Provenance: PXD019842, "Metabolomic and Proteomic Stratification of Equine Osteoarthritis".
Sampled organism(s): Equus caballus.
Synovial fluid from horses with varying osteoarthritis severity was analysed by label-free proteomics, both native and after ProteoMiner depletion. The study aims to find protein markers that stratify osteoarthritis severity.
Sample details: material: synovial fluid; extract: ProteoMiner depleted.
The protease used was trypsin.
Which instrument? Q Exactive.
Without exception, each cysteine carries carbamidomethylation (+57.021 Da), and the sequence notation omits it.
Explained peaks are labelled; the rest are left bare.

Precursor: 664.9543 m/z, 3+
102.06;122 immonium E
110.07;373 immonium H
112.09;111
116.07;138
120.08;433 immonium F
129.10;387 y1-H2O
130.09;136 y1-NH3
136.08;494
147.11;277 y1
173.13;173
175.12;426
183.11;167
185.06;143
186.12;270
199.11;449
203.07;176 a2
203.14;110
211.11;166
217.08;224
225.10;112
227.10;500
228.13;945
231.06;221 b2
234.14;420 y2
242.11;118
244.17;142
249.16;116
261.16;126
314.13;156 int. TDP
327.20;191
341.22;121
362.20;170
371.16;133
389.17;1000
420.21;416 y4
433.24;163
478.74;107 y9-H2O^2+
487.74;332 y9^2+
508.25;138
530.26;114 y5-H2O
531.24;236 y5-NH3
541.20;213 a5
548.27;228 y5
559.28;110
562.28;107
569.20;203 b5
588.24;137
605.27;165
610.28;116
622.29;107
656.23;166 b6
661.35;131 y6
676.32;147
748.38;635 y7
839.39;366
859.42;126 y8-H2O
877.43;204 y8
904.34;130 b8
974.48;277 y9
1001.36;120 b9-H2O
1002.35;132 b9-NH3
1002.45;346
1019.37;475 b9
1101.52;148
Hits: {"DDSNHSFTDPESLQGESK": "near certain"}
Modified residues: none
Chemical formula: C81H121N23O36
Calculated mass: 1991.8345 Da
Error: +3.3 ppm
Backbone bonds with an ion: 12 of 17
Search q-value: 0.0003
Source protein: Serpin family G member 1 (SERPING1, F7CZW9)
Taxon: Equus caballus
Neutral mass: 1991.841 Da
Peptide ends: one end was not made by the enzyme
Stretches of unproven order: S3-H5, F7-T8, G15-E16